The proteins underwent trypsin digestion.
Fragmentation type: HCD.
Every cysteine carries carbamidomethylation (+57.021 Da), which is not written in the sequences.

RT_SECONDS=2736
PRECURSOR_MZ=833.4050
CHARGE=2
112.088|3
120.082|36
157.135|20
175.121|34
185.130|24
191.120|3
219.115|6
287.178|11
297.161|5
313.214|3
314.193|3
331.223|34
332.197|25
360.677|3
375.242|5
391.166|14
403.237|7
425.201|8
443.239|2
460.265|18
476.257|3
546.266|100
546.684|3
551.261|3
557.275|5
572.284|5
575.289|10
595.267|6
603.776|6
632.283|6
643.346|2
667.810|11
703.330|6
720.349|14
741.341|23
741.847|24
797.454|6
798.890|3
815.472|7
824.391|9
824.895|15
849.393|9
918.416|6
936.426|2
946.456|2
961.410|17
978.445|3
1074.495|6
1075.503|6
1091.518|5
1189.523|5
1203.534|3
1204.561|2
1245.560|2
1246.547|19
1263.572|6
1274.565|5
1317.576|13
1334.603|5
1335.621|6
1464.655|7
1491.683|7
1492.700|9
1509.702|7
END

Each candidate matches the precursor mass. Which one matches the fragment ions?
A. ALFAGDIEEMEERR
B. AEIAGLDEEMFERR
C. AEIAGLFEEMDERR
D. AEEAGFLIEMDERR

Candidate A: ALFAGDIEEMEERR.

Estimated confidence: 0.99
Annotation: 112.088 is imm R-NH3 | 120.082 is imm F | 157.135 is a2 | 175.121 is y1 | 185.130 is b2 | 191.120 is internal FA-CO | 219.115 is internal FA | 313.214 is y2-H2O | 314.193 is y2-NH3 | 331.223 is y2 | 332.197 is b3 | 375.242 is a4 | 391.166 is internal FAGD | 403.237 is b4 | 443.239 is y3-NH3 | 460.265 is y3 | 546.266 is y8²⁺ | 557.275 is b6-H2O | 572.284 is y4-NH3 | 575.289 is b6 | 595.267 is y9-NH3²⁺ | 603.776 is y9²⁺ | 632.283 is y10²⁺ | 667.810 is y11²⁺ | 703.330 is y5-NH3 | 720.349 is y5 | 741.341 is y12²⁺ | 741.847 is y12²⁺ M+1 | 824.391 is p-H2O²⁺ | 824.895 is p-NH3²⁺ | 849.393 is y6 | 946.456 is b9 | 961.410 is y7-NH3 | 978.445 is y7 | 1074.495 is y8-NH3 | 1075.503 is y8-NH3 M+1 | 1091.518 is y8 | 1189.523 is y9-NH3 | 1245.560 is y10-H2O | 1246.547 is y10-NH3 | 1263.572 is y10 | 1317.576 is b12-H2O | 1334.603 is y11 | 1464.655 is y12-NH3 | 1491.683 is b13